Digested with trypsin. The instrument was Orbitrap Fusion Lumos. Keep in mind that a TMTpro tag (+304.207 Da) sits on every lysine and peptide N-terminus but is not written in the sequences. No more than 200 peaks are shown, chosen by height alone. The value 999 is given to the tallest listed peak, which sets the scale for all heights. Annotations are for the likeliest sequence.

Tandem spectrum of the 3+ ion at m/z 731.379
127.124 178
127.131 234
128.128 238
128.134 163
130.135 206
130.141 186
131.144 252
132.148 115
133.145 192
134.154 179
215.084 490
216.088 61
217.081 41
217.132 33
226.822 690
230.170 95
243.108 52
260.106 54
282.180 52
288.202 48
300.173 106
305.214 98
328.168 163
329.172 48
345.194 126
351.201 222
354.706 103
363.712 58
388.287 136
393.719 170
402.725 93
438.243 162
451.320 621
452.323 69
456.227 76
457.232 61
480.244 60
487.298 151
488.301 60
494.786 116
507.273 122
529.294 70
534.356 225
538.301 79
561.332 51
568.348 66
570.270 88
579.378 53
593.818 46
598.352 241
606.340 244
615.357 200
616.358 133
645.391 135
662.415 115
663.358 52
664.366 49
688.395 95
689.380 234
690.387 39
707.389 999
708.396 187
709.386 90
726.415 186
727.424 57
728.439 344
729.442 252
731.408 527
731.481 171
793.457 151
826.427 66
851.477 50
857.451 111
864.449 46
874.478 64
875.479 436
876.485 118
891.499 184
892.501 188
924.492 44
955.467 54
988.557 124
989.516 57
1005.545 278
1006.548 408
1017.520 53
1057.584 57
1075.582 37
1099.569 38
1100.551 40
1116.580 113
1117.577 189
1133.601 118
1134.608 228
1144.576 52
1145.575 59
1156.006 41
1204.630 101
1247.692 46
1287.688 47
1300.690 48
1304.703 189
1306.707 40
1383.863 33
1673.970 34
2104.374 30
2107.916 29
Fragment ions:
  451.320 y1
  598.352 y2
  726.415 y3
  363.712 y3^2
  857.451 y4
  507.273 b2
  606.340 b3
  707.389 b4
  875.479 b6
  988.557 b7
  1075.582 b8
  1204.630 b9
  534.356 y2-64
  662.415 y3-64
  709.386 y3-17
  793.457 y4-64
  924.492 y5-64
  689.380 b4-18
  1057.584 b8-18
  282.180 internal PAL
  305.214 tag ion
  127.124 reporter
  127.131 reporter
  128.128 reporter
  128.134 reporter
  130.135 reporter
  130.141 reporter
  131.144 reporter
  132.148 reporter
  133.145 reporter
  134.154 reporter
  452.323 y1 M+1
  690.387 b4-18 M+1
  708.396 b4 M+1
  727.424 y3 M+1
  876.485 b6 M+1
What it could be:
1. SDVTPALSEMMQM[Oxidation]K	very high
PTMs: oxidation on M13
Chemical formula: C80[13C]14H160N18[15N]4O30S3
Share of listed intensity explained: 44%